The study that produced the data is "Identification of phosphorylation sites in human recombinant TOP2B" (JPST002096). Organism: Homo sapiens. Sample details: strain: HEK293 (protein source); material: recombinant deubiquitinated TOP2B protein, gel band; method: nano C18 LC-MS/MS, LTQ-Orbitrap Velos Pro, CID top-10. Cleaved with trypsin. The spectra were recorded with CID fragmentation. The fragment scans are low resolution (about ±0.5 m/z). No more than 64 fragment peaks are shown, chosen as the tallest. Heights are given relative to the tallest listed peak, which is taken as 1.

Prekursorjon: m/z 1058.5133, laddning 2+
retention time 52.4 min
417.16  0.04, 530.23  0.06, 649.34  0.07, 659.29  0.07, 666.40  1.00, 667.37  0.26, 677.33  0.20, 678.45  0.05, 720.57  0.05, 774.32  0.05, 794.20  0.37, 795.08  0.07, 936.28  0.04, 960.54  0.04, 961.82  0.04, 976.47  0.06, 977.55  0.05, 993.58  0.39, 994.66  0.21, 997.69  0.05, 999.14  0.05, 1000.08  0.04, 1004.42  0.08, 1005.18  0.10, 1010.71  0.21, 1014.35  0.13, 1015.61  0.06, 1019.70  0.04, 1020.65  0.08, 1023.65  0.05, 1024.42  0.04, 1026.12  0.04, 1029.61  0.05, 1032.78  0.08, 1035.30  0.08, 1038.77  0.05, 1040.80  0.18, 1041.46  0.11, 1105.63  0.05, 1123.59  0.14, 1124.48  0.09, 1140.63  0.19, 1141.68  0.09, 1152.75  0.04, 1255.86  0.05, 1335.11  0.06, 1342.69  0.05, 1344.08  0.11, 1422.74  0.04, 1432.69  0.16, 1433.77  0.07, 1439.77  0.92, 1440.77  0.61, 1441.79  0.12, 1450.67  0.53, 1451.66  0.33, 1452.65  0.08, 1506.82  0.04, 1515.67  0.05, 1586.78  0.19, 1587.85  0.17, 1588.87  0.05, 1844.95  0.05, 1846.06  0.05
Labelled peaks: b4 = 417.16, b5 = 530.23, b6-H2O = 659.29, y6 = 666.40, y6 iso1 = 667.37, b6 = 677.33, b6 iso1 = 678.45, y13++ = 720.57, b7 = 774.32, y14++ = 794.20, b9 = 976.47, b9 iso1 = 977.55, y9 = 993.58, y9 iso1 = 994.66, b10-H2O = 1105.63, b10 or y10-NH3 = 1123.59, y10 = 1140.63, y10 iso1 = 1141.68, y12 = 1342.69, b13-H2O = 1432.69, b13-H2O iso1 = 1433.77, y13 = 1439.77, y13 iso1 = 1440.77, b13 = 1450.67, b13 iso1 = 1451.66, y14 = 1586.78, y14 iso1 = 1587.85, b17 = 1844.95, b17 iso1 = 1846.06
Shortlist: {"SDVDIFPSDFPTEPPSLPR": 0.99}
Elemental formula: C96H142N22O32 | Mass error: -1.9 ppm | Bond coverage: 8 of 18 | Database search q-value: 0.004 | Protein match: DNA topoisomerase 2-beta (TOP2B, Q02880) | Position in protein: 1581-1599 | Neutral mass: 2115.012 Da | Termini: one end was not made by the enzyme